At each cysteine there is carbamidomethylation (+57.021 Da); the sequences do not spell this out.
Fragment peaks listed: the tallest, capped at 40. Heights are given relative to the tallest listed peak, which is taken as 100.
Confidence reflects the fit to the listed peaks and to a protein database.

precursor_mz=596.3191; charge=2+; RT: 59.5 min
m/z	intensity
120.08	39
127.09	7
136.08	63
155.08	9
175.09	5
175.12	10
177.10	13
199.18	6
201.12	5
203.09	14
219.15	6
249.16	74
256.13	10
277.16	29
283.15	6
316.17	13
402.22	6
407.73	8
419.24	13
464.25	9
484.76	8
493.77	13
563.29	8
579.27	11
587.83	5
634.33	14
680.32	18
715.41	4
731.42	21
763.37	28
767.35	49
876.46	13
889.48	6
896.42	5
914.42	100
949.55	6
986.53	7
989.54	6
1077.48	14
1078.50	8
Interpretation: AMLIEAGSPFR, very likely
Mods: none
Molecular formula: C53H86N14O15S
Theoretical neutral mass: 1190.6118 Da
Intensity explained: 25%
Bonds covered: 7 of 10
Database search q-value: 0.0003
Protein match: Transformation/transcription domain-associated protein (Trrap, Q80YV3)
Location: 245-255
Measured neutral mass: 1190.624 Da
Stretches of unproven order: A1-M2, G7-S8, P9-F10
Fragment assignments:
175.12 → y1
419.24 → y3
563.29 → y5
634.33 → y6
763.37 → y7
876.46 → y8
989.54 → y9
203.09 → b2
316.17 → b3
402.22 → y3-NH3
175.09 → a2
120.08 → imm(F)
Probable co-eluting peptide: LYFSTCPFR [z=2] - b2 277.16, y4 579.27, y5 680.32, y6 767.35, y7 914.42, y8 1077.48

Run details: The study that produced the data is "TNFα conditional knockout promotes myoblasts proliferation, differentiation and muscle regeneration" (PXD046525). The sample analysed here came from Mus musculus. Nuclear/cytoplasmic protein kit extraction, sonication, acetone precipitation, trypsin digestion, DTT/IAA; nanoLC (EASY-nLC 1200, 25 cm C18, 90 min gradient) on Orbitrap Exploris 480 with FAIMS (-45/-65 V), DDA top-25 HCD. Experimental condition: material: primary myoblasts; genotype: floxed control (Tnf flox); time: 2 days differentiation; extract: nuclear protein fraction. The protease here was trypsin. How were the spectra acquired? On Orbitrap Exploris 480, using HCD.